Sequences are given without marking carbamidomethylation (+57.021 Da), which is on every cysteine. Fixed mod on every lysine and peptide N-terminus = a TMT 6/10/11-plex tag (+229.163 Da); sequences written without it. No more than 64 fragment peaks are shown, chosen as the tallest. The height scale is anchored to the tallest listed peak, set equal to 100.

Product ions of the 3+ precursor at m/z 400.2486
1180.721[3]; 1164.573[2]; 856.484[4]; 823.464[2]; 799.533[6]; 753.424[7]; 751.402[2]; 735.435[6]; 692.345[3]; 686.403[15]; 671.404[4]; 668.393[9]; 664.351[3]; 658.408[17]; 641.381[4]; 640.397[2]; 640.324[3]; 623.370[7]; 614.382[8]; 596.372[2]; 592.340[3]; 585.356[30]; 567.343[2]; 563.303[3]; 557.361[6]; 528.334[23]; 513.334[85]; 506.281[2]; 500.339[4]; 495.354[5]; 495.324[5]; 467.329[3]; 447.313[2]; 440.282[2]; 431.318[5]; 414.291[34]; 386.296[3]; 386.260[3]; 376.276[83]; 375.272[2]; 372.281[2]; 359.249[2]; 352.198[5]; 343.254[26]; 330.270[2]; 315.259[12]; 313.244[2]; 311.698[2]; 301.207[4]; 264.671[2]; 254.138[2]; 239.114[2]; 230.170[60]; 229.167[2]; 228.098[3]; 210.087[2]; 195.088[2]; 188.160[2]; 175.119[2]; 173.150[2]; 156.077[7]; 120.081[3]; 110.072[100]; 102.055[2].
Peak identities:
  376.276 y1
  513.334 y2
  614.382 y3
  671.404 y4
  856.484 y6
  343.254 b1
  414.291 b2
  528.334 b3
  585.356 b4
  686.403 b5
  823.464 b6
  359.249 y1-17
  495.324 y2-18
  596.372 y3-18
  567.343 b4-18
  668.393 b5-18
  315.259 a1
  386.296 a2
  500.339 a3
  557.361 a4
  658.408 a5
  239.114 internal-TH
  110.072 H immonium
  230.170 cleaved tag
Possible peptides:
1) IANGTHK, probability 0.99
Modified residues: only the fixed ones
Chemical formula: C47[13C]8H93N13[15N]2O14
Calculated monoisotopic mass: 1197.7236 Da
Intensity explained: 81%
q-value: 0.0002
Protein match: Ribonuclease J 1 (rnj1, Q99V09)
Residues: 311-317
Order not shown by the fragments: none

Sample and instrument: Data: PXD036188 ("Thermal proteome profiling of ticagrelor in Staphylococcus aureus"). Source species: Staphylococcus aureus. Two-dimensional thermal proteome profiling (temperature and ticagrelor concentration) was used to find proteins whose stability or abundance changes when Staphylococcus aureus lysate or live cells are exposed to the antiplatelet drug ticagrelor. This was part of a study of drug combinations in Gram-positive bacteria, where ticagrelor synergised with cationic antibiotics. Recorded for this sample: tmt mix: ticagrelor doses and temperatures (2D thermal proteome profiling). The digest was prepared with trypsin. Spectra were acquired on Q Exactive.